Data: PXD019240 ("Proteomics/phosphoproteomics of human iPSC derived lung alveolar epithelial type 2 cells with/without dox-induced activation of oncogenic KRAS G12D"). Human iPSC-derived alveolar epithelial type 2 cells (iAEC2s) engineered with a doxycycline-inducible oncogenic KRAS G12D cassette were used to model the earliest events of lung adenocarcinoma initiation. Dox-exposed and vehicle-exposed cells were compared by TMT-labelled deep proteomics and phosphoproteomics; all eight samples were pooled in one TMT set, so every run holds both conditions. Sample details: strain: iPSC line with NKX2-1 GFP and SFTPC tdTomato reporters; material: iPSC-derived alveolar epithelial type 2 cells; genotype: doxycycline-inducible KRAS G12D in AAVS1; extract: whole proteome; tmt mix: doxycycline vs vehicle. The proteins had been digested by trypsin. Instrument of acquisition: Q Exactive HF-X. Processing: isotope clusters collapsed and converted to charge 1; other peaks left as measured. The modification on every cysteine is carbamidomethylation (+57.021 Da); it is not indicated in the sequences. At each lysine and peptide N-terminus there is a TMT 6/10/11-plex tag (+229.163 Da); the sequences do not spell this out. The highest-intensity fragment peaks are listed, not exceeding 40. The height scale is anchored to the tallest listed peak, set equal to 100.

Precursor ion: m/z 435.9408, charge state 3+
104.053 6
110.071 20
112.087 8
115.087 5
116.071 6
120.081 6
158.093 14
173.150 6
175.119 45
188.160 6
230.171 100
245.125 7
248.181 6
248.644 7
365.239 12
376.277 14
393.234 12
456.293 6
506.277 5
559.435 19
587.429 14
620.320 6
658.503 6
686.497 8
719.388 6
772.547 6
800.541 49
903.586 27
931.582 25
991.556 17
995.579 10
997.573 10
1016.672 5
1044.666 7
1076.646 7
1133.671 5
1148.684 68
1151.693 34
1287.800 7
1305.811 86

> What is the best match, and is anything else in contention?
KVNMISR
Assignment confidence: 0.99

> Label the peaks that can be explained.
mz,ion
104.053,immonium M
112.087,immonium R-17
158.093,y_1-17
175.119,y_1
230.171,cleaved tag
245.125,y_2-17
506.277,y_4
559.435,a_1
587.429,b_1
620.320,y_5
658.503,a_2
686.497,b_2
719.388,y_6
772.547,a_3
800.541,b_3
903.586,a_4
931.582,b_4
1016.672,a_5
1044.666,b_5
1305.811,prec

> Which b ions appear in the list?
b1, b2, b3, b4 and b5.

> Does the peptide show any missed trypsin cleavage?
Cleavage was missed after K1, for a total of 1.

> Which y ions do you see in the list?
y1, y4, y5 and y6.